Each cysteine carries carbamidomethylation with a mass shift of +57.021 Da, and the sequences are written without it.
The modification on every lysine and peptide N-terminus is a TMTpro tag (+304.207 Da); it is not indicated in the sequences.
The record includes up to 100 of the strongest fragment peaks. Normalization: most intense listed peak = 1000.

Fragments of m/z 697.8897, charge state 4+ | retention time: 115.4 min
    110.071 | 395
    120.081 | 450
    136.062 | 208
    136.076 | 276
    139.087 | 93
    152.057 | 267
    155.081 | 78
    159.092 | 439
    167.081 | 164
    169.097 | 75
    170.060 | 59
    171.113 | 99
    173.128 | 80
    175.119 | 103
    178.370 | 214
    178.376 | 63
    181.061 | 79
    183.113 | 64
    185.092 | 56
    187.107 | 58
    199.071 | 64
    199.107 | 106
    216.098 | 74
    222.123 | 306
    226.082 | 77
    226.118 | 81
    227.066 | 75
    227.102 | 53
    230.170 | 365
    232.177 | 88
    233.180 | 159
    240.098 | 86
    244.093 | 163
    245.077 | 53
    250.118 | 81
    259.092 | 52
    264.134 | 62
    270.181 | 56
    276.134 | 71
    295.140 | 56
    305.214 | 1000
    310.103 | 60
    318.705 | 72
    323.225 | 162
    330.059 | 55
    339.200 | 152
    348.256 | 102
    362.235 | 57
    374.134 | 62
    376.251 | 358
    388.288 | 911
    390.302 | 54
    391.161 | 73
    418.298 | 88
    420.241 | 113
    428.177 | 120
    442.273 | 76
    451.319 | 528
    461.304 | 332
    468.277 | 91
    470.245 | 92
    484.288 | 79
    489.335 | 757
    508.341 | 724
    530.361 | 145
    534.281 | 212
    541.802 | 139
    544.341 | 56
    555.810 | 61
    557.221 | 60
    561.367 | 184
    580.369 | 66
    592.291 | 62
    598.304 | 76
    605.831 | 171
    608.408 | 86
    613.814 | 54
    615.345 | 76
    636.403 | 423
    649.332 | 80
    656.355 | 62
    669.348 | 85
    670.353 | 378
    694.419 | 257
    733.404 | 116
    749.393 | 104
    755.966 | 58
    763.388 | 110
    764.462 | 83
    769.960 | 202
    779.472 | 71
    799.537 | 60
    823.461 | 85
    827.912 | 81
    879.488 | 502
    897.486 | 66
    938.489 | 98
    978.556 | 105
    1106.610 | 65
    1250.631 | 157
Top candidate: ALFQDVQKPSQDEWGK
Confidence: 99%
Backbone bonds with an ion: 13 of 15
Order taken from the database: P9-Q11
Fragment ions:
ion	m/z
immonium F	120.081
immonium W	159.092
tag ion	305.214
y3-NH3++	339.200
a1+	348.256
b1+	376.251
internal FQD	391.161
internal PSQD	428.177
y1+	451.319
b2+	489.335
y2+	508.341
internal PSQDE	557.221
a3+	608.408
b3+	636.403
y3+	694.419
b4+	764.462
b8++	769.960
y4+	823.461
b5+	879.488
y10-NH3++	897.486
y5+	938.489
b6+	978.556
b7+	1106.610
y8+	1250.631

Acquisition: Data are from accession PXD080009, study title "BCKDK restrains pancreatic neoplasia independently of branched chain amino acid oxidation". The sample originates from Mus musculus. The sample: material: pancreas tissue; extract: phosphopeptide enrichment (Fe-NTA). The digesting enzyme was trypsin. Fragmentation was carried out by HCD, with Orbitrap Fusion Lumos as the instrument.